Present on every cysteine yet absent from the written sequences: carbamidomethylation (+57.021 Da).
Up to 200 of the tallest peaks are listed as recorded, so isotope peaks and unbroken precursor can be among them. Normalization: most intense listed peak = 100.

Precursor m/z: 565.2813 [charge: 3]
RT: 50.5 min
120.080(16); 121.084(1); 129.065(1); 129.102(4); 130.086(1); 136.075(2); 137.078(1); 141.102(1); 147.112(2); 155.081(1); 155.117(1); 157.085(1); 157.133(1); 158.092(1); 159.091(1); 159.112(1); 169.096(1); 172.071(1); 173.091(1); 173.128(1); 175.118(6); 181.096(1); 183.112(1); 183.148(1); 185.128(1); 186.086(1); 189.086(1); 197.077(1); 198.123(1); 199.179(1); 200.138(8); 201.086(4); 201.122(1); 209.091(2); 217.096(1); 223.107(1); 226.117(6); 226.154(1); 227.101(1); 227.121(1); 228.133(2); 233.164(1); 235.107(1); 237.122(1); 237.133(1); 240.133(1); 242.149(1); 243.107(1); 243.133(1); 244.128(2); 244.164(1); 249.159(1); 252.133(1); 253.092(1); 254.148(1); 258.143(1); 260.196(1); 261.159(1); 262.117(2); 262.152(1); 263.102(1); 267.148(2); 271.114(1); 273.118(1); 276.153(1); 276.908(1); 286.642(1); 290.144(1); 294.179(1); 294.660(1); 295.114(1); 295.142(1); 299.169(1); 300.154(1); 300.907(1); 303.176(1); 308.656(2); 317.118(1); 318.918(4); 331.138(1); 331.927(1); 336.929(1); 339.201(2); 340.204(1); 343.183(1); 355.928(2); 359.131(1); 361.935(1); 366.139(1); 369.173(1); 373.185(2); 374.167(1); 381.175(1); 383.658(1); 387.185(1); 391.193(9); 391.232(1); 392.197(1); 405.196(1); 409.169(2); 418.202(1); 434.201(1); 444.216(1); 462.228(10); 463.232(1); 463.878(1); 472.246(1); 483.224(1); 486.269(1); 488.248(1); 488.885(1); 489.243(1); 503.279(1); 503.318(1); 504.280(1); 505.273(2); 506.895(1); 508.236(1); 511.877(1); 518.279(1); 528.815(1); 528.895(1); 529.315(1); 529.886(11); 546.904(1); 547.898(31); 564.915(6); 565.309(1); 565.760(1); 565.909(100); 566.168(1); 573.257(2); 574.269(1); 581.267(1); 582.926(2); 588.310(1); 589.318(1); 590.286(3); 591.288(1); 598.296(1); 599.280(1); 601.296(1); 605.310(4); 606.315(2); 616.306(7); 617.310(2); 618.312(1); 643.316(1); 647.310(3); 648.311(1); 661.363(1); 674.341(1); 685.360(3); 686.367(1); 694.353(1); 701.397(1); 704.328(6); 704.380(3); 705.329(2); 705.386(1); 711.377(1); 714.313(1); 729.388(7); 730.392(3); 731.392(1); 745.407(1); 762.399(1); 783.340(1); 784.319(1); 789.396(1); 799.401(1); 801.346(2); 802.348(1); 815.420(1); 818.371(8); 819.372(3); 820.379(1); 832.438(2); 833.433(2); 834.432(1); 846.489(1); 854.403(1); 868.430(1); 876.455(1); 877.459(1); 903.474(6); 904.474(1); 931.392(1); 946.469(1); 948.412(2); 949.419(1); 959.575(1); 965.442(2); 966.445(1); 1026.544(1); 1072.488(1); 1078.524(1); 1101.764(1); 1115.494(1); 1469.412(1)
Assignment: KDFPQLFNGGQATDR
P(correct): 99%
Chemical formula: C74H112N22O24
Precursor error: +0.1 ppm
Share of listed intensity explained: 33%
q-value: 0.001
Neutral mass: 1692.822 Da
Peptide ends: one end was not made by the enzyme
Fragment annotation: imm(F) at 120.08 | y4+ at 462.23 | b3+ at 391.19 | y8+ at 818.37 | b6+ at 729.39 | b5+ at 616.31 | y7+ at 704.33 | b2-H2O+ at 226.12 | y1+ at 175.12 | b6+ iso1 at 730.39 | y5+ at 590.29 | y8+ iso1 at 819.37 | y6+ at 647.31 | y8-NH3+ at 801.35 | y9+ at 965.44 | PQL internal at 339.20 | y7+ iso1 at 705.33 | y9-NH3+ at 948.41 | b5++ at 308.66 | y5-NH3+ at 573.26 | b5+ iso1 at 617.31 | b3-H2O+ at 373.19 | FN internal at 262.12 | b2+ at 244.13 | LF-CO internal at 233.16 | y4+ iso1 at 463.23 | imm(F) iso1 at 121.08 | b5-H2O+ at 598.30 | y2+ at 290.14 | b3+ iso1 at 392.20 | y9+ iso1 at 966.45 | y5+ iso1 at 591.29 | y5-H2O++ at 286.64 | y6+ iso1 at 648.31 | a6+ at 701.40 | y8+ iso2 at 820.38 | FPQL internal at 486.27 | b5-NH3+ at 599.28 | y1-NH3+ at 158.09 | b6-H2O+ at 711.38 | y8-NH3+ iso1 at 802.35 | NG internal at 172.07 | b7+ iso1 at 877.46 | b7+ at 876.46 | AT internal at 173.09 | GQ internal at 186.09 | b5+ iso2 at 618.31 | y10+ at 1078.52 | b3-NH3+ at 374.17 | b2-H2O+ iso1 at 227.12 | AT-H2O internal at 155.08 | b6+ iso2 at 731.39 | LF internal at 261.16 | b4+ at 488.25 | b2-NH3+ at 227.10 | QL internal at 242.15 | y4-NH3++ at 223.11 | DF-CO internal at 235.11 | a5+ at 588.31 | y9-NH3+ iso1 at 949.42 | y2-NH3+ at 273.12 | b12-H2O++ at 643.32 | DF internal at 263.10 | GGQ internal at 243.11 | y9++ at 483.22 | y4-H2O+ at 444.22 | PQL internal iso1 at 340.20

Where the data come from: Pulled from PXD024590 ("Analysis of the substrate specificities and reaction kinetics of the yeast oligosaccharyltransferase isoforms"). Organism(s): Saccharomyces cerevisiae. Recorded for this sample: strain: BY4742 derivative; material: purified oligosaccharyltransferase complex; genotype: OST3 complex only (ost6 deletion, OST3 overexpression, OST4-1D4 tag); extract: tryptic peptides, EndoH deglycosylated. The digesting enzyme was trypsin. Instrument: Q Exactive, HCD.